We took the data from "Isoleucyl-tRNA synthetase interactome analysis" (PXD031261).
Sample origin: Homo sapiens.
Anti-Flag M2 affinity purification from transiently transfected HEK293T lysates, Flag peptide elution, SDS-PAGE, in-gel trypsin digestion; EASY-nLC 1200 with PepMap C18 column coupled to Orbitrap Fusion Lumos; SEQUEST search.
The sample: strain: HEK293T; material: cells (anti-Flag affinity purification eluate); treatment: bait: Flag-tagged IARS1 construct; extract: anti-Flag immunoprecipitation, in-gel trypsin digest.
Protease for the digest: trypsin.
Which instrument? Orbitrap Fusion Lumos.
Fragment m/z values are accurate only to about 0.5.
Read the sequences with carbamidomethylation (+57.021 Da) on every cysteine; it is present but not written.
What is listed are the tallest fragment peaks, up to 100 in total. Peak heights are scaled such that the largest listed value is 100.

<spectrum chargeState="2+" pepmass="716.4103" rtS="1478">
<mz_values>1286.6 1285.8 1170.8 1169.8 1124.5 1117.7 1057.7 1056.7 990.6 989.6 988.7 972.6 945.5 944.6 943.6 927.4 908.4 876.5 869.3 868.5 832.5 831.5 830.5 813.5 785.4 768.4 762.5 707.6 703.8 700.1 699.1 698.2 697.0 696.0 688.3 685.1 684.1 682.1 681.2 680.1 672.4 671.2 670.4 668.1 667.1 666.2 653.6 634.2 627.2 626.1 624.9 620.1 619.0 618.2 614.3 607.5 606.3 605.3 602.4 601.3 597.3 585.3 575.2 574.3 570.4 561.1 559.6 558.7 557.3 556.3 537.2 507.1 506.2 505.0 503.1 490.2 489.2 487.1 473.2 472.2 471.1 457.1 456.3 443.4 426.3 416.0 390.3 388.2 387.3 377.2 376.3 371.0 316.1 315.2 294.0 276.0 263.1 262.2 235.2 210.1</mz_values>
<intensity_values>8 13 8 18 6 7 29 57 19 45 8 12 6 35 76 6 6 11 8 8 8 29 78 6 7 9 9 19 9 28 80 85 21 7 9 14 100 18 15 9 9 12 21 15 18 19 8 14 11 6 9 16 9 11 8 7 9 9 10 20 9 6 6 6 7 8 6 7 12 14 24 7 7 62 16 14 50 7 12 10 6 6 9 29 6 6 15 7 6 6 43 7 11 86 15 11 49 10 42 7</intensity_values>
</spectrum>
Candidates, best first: {"M(diox)VILLCNLKPAK": 0.85, "another sequence or form": 0.15}
PTMs: dioxidation on M1; Elemental formula: C63H114N16O17S2; Monoisotopic mass: 1430.7989 Da; Error: +5.0 ppm; Explained intensity: 46%; Bonds covered: 9 of 11; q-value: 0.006; Protein match: Aminoacyl tRNA synthase complex-interacting multifunctional protein 1 (AIMP1, Q12904); Neutral mass: 1430.806 Da
Annotation: a(2) (235.2), b(2) (263.1), y(3) (315.2), b(3) (376.3), b(3) 13C (377.2), y(7)++ (416.0), y(4)-NH3 (426.3), y(4) (443.4), b(4) (489.2), b(4) 13C (490.2), y(5) (556.3), b(5) (602.4), y(6) (670.4), p-H2O++ (707.6), b(6) (762.5), y(7)-NH3 (813.5), y(7) (830.5), y(7) 13C (831.5), b(7) (876.5), y(8) (943.6), y(8) 13C (944.6), b(8)-NH3 (972.6), b(8) (989.6), b(8) 13C (990.6), y(9) (1056.7), y(9) 13C (1057.7), b(9) (1117.7), y(10) (1169.8), y(10) 13C (1170.8), b(11) (1285.8), b(11) 13C (1286.6)